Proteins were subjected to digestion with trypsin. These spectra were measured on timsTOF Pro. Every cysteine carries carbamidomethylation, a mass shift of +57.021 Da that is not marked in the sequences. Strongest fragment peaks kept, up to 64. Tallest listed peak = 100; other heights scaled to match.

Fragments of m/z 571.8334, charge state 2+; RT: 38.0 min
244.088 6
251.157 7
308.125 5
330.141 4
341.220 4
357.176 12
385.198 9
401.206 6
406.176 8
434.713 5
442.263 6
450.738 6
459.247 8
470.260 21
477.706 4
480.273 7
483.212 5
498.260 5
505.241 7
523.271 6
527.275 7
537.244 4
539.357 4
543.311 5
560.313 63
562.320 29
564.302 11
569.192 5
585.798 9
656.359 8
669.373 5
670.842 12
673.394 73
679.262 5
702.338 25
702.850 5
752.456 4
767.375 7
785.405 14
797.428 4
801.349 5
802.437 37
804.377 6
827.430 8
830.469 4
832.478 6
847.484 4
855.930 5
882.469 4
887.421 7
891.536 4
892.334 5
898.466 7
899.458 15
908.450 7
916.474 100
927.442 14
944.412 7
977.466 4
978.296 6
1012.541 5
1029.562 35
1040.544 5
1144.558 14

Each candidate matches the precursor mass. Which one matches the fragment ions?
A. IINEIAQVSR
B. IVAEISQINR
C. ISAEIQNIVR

A = IINEIAQVSR.

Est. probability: 99%
Assignments:
560.313  y5
673.394  y6
802.437  y7
916.474  y8
1029.562  y9
341.220  b3
470.260  b4
656.359  y6-NH3
785.405  y7-NH3
898.466  y8-H2O
899.458  y8-NH3
1012.541  y9-NH3
442.263  a4
357.176  internal INE